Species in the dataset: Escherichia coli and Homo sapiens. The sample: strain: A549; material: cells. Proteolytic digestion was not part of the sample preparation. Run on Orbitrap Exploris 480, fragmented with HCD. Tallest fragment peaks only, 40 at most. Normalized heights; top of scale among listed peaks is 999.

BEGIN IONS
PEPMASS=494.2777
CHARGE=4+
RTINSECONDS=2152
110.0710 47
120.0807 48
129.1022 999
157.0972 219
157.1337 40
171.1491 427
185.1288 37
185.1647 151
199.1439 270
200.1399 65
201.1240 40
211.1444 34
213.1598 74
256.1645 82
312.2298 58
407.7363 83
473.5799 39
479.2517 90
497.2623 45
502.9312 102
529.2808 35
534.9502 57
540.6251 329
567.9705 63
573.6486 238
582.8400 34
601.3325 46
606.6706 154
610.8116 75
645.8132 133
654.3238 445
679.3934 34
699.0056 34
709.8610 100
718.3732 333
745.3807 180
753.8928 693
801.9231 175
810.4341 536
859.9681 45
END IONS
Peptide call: GVVVLAKSYNEQRIRQN
Confidence: secure
Runners-up: none in contention
Chemical formula: C85H144N28O26 | Monoisotopic mass: 1973.0807 Da | Share of listed intensity explained: 92% | Cleavages seen: 9 of 16 | Precursor neutral mass: 1973.082 Da | Stretches of unproven order: G1-V2, N10-E11, Q12-N17
Annotated peaks:
mz,ion
129.10,a2
753.89,y12^2
810.43,y13^2
654.32,y10^2
171.15,int. VV-CO
718.37,y11^2
540.63,y13^3
199.14,int. VV
573.65,y14^3
157.10,b2
745.38,y12-NH3^2
801.92,y13-NH3^2
606.67,y15^3
185.16,int. VL-CO
645.81,y10-NH3^2
502.93,y12^3
709.86,y11-NH3^2
479.25,y11^3
407.74,y6^2
256.16,b3
610.81,y9^2
213.16,int. VL
200.14,int. AK
312.23,int. VVL
859.97,y14^2
157.13,int. LA-CO
185.13,int. LA
529.28,y8^2